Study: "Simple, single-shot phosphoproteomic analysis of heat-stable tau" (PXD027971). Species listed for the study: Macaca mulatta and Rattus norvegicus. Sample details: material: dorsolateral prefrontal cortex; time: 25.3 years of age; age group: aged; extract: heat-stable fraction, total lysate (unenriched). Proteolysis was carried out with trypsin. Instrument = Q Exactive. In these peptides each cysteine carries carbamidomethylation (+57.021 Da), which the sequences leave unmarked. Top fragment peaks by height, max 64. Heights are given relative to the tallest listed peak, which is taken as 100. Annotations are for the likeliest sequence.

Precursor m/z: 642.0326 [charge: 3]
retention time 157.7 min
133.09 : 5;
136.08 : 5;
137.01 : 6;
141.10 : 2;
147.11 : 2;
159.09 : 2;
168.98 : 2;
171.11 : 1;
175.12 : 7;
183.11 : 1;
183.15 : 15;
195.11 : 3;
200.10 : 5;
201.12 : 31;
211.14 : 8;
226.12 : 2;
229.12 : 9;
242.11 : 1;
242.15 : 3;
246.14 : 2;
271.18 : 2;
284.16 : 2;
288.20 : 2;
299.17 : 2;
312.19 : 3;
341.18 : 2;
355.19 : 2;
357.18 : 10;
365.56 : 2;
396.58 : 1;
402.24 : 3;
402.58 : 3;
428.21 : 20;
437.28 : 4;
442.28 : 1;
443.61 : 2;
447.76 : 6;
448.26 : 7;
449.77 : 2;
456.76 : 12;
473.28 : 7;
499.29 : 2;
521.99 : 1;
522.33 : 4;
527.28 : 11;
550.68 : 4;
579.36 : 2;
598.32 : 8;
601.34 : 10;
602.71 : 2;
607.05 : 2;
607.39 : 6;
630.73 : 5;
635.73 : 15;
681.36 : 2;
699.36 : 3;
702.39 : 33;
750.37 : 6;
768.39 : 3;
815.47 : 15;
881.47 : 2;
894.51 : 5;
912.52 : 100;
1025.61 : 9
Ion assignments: 175.12 [y1 +R], 288.20 [y2 +L], 402.24 [y3 +N], 473.28 [y4 +A], 601.34 [y5 +Q], 702.39 [y6 +T], 815.47 [y7 +L], 912.52 [y8 +P], 456.76 [y8++], 1025.61 [y9 +L], 229.12 [b2 +DI], 357.18 [b3 +Q], 428.21 [b4 +A], 527.28 [b5 +V], 598.32 [b6 +A], 699.36 [b7 +T], 271.18 [y2-NH3], 894.51 [y8-H2O], 447.76 [y8-H2O++], 681.36 [b7-H2O], 768.39 [b8-H2O], 881.47 [b9-H2O], 201.12 [a2], 499.29 [a5], 171.11 [int(AV)], 183.15 [int(LP-CO)], 200.10 [int(QA)], 211.14 [int(LP)], 242.15 [int(IQ)], 299.17 [int(QAV)], 312.19 [int(PLT)]
Likeliest peptide: DIQAVATSLLPLTQANLR
Certainty: 99%
Elemental formula: C84H146N24O27
Monoisotopic mass: 1923.0789 Da
Error: -1.5 ppm
Share of listed intensity explained: 76%
Cleavages seen: 15 of 17
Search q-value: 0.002
Peptide ends: one end was not made by the enzyme